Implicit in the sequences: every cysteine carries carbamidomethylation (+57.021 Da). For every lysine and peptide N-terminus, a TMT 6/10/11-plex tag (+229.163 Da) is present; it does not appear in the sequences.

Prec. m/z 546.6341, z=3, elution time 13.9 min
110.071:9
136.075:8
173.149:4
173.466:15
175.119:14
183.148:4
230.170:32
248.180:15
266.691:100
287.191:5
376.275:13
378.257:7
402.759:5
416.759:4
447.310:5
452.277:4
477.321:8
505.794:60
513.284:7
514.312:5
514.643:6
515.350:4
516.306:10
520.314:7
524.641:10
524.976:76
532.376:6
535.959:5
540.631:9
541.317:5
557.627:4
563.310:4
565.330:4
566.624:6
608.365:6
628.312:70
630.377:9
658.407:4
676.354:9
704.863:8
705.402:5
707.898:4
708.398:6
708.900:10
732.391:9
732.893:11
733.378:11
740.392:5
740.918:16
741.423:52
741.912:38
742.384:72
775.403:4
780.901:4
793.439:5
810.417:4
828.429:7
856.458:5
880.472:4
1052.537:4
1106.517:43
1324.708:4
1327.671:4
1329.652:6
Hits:
1. GPEDLSYDKR (very strong, 99%)
Modified residues: only the fixed ones; Chemical formula: C66[13C]8H118N16[15N]2O23; Calculated mass: 1636.8826 Da; Precursor mass error: -1.3 ppm; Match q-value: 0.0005; Precursor neutral mass: 1636.880 Da; Stretches of unproven order: P2-E3, L5-S6, Y7-D8
Peak annotations: 175.119 -> y1, 532.376 -> y2, 266.691 -> y2^2, 505.794 -> y6^2, 563.310 -> y7^2, 676.354 -> y9^2, 287.191 -> b1, 513.284 -> b3, 628.312 -> b4, 828.429 -> b6, 1106.517 -> b8, 732.391 -> b9^2, 515.350 -> y2-NH3, 630.377 -> y3-NH3, 793.439 -> y4-NH3, 880.472 -> y5-NH3, 810.417 -> b6-H2O, 540.631 -> precursor-H2O^3, 136.075 -> immonium Y, 230.170 -> cleaved tag, 732.893 -> b9^2 iso1

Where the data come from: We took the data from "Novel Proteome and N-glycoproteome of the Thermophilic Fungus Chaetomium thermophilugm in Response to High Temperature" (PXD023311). The sample material stems from Thermochaetoides thermophila. The sample: strain: CGMCC 3.17990; material: mycelium; medium: CCM medium; time: 3 days growth; temperature: 30, 50 and 55 °C mixed in one TMT set; fraction: 11. Proteins were cut into peptides with trypsin. Instrument = Q Exactive Plus; fragmentation = HCD.